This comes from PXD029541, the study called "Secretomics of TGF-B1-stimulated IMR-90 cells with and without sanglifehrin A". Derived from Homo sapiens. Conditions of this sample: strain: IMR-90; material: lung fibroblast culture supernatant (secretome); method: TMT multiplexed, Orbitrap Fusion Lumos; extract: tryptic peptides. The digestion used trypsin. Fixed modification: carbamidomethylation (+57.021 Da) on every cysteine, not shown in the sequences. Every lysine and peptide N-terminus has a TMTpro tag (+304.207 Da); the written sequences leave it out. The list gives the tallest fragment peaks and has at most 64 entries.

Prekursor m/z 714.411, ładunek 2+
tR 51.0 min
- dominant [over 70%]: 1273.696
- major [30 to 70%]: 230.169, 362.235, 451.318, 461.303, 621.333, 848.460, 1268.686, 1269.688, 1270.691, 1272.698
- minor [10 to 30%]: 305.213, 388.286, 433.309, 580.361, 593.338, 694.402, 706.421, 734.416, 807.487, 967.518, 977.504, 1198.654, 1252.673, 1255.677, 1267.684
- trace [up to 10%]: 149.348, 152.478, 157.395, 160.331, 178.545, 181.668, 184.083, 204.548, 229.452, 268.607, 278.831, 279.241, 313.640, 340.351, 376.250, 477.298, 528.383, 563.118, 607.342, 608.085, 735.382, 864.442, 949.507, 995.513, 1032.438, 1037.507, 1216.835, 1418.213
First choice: GVCLNEK 99%
Mods: only the fixed ones
Formula: C49[13C]14H108N12[15N]4O18S
Cleavages seen: 6 of 6
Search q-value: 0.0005
Protein match: Insulin-like growth factor-binding protein 5 (IGFBP5, P24593)
Protein positions: 98-104
Observed mass: 1426.807 Da
Matched peaks: whole tag = 305.21, b1+ = 362.24, a2+ = 433.31, y1+ = 451.32, b2+ = 461.30, y2+ = 580.36, a3+ = 593.34, b3+ = 621.33, y3+ = 694.40, a4+ = 706.42, b4+ = 734.42, y4+ = 807.49, b5+ = 848.46, y5-H2O+ = 949.51, y5+ = 967.52, b6+ = 977.50